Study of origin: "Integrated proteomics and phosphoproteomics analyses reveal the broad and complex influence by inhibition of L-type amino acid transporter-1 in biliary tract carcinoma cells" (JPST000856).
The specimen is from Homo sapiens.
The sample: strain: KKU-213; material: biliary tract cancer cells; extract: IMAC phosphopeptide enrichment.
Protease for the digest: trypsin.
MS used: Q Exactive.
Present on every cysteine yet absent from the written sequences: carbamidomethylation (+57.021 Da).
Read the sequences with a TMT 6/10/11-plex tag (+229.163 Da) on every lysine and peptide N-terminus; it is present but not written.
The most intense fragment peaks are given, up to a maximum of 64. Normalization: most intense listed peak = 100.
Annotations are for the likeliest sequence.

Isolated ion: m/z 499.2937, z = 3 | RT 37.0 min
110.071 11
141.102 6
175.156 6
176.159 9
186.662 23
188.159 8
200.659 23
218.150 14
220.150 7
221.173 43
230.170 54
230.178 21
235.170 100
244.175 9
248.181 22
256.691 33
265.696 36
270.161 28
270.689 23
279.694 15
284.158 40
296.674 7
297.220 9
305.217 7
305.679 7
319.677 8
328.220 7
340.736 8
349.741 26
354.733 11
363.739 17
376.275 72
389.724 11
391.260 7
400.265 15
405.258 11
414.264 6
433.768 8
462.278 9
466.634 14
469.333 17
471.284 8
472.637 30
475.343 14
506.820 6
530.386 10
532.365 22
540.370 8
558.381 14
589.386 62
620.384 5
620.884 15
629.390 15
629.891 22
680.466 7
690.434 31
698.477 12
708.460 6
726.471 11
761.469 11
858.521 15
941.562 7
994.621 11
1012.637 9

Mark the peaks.
376.275 = y1, 589.386 = b3, 230.170 = cleaved tag, 690.434 = y4, 475.343 = y2

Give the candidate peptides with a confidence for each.
#1 FVLCGTNVK, probability 0.90